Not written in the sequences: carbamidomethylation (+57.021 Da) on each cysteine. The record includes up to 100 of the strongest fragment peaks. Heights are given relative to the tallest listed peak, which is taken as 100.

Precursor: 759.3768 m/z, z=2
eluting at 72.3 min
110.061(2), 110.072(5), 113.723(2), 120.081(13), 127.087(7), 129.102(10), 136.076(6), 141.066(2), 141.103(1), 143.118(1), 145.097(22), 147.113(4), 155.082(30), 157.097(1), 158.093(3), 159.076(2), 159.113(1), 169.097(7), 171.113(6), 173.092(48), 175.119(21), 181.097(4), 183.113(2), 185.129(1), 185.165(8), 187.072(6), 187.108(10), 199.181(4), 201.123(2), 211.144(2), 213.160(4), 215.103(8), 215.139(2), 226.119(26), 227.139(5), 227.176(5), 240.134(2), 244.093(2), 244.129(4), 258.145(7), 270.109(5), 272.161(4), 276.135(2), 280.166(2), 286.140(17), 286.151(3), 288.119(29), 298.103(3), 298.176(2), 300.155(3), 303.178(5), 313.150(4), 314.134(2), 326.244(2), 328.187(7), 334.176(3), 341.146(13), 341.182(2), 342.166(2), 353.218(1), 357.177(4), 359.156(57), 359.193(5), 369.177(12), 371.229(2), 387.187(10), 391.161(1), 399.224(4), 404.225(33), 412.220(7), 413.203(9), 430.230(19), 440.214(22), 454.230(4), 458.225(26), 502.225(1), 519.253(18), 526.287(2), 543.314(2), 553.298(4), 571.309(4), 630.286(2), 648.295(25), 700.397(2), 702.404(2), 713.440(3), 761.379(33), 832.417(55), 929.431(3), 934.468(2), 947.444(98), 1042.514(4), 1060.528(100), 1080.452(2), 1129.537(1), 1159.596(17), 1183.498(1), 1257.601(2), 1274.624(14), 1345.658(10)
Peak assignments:
m/z 145.10: a2
m/z 155.08: b2-H2O
m/z 158.09: y1-NH3
m/z 159.08: int. AD-CO
m/z 173.09: b2
m/z 175.12: y1
m/z 185.13: int. AL
m/z 185.17: int. VI-CO
m/z 187.07: int. AD
m/z 187.11: int. DV-CO
m/z 213.16: int. VI
m/z 215.10: int. DV
m/z 226.12: b3-H2O
m/z 244.13: b3
m/z 270.11: int. TAD-H2O
m/z 286.14: int. ADV
m/z 286.15: y2-NH3
m/z 288.12: int. TAD
m/z 300.16: int. IDA
m/z 303.18: y2
m/z 328.19: int. DVI
m/z 341.15: b4-H2O
m/z 359.16: b4
m/z 387.19: int. TADV
m/z 399.22: int. ADVI
m/z 404.23: y3
m/z 430.23: a5
m/z 440.21: b5-H2O
m/z 458.23: b5
m/z 502.23: y4-NH3
m/z 519.25: y4
m/z 543.31: a6
m/z 553.30: b6-H2O
m/z 571.31: b6
m/z 630.29: y5-H2O
m/z 648.30: y5
m/z 761.38: y6
m/z 832.42: y7
m/z 929.43: y8-H2O
m/z 947.44: y8
m/z 1042.51: y9-H2O
m/z 1060.53: y9
m/z 1159.60: y10
m/z 1257.60: y11-NH3
m/z 1274.62: y11
m/z 1345.66: y12
Likeliest peptide: ATADVIDALEDTQR (99%)
Mods: none; Calculated monoisotopic mass: 1516.7369 Da; Matched intensity: 81%; Bonds covered: 12 of 13; Residues whose order the peaks leave open: A1-T2

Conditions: enzyme=trypsin. MS instrument: Q Exactive.